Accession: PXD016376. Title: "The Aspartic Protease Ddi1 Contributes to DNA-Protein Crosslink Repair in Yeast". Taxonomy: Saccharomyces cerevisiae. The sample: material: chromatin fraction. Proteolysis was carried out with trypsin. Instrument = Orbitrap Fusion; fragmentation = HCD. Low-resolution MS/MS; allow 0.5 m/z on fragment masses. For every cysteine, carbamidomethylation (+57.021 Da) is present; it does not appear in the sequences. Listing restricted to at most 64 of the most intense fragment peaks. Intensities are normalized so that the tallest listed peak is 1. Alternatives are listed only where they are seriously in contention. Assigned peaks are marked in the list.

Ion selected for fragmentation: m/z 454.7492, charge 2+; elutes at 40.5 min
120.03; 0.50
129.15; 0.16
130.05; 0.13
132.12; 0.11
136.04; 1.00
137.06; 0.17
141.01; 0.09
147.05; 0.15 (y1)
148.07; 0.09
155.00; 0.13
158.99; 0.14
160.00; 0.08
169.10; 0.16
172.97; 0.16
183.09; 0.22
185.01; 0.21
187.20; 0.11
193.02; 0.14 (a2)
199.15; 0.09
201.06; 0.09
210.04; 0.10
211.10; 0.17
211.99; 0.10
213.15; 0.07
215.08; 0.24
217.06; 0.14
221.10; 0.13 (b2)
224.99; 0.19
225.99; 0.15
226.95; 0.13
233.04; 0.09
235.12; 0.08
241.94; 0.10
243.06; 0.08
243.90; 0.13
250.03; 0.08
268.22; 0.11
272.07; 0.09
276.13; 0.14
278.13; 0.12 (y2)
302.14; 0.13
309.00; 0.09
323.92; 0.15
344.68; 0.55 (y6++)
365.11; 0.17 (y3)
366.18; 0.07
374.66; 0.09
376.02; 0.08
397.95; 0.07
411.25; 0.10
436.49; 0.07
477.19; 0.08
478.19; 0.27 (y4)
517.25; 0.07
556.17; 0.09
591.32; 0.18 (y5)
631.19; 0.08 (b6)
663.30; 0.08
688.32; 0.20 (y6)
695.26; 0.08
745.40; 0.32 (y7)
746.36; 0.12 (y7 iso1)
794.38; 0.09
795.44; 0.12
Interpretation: YGPILSMK
Confidence: 99%
Modifications: none
Elemental formula: C42H69N9O11S
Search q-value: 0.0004
Protein match: Uncharacterized RNA-binding protein YGR250C (YGR250C, P53316)
Location: 218-225
Organism: Saccharomyces cerevisiae
Observed mass: 907.484 Da